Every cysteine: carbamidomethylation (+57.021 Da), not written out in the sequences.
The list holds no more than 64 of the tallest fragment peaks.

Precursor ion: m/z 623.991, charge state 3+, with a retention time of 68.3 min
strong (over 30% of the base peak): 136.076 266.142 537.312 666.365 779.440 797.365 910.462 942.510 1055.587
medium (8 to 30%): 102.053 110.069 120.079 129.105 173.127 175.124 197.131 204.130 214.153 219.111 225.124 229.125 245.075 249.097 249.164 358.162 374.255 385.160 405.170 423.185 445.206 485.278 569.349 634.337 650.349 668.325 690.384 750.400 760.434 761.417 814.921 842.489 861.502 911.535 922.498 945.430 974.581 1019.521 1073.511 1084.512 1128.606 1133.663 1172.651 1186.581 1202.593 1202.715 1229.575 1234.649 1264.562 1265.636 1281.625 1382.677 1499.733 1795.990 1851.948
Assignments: 374.255 [y3] | 537.312 [y4] | 666.365 [y5] | 779.440 [y6] | 942.510 [y7] | 1055.587 [y8] | 650.349 [y10++] | 750.400 [y12++] | 814.921 [y13++] | 225.124 [b2-NH3] | 668.325 [b6-H2O] | 797.365 [b7-H2O] | 910.462 [b8-H2O] | 1073.511 [b9-H2O] | 214.153 [a2] | 358.162 [int(IDE)] | 136.076 [imm Y]
Top hit: QLESIDELYLEYAKR (prob. 99%)
Modified residues: none
Elemental formula: C84H132N20O28
Intensity explained: 47%
Stretches of unproven order: Q1-L2, S4-I5, D6-E7, A13-R15

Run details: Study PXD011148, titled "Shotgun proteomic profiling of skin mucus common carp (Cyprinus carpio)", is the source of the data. Species of origin: Cyprinus carpio. Mucus solubilized in urea/thiourea/CHAPS lysis buffer, sonicated; 1D SDS-PAGE, silver staining, in-gel trypsin digestion; nano-LC on a 25 cm PepMap C18 column, TripleTOF 5600+ with IDA library runs and SWATH quantification. Experimental condition: material: skin mucus; treatment: Ichthyophthirius multifiliis exposure by cohabitation; time: 9 days post-exposure; group: exposed 9 days. The peptides come from proteins digested with trypsin. Mass spectrometer: TripleTOF 5600.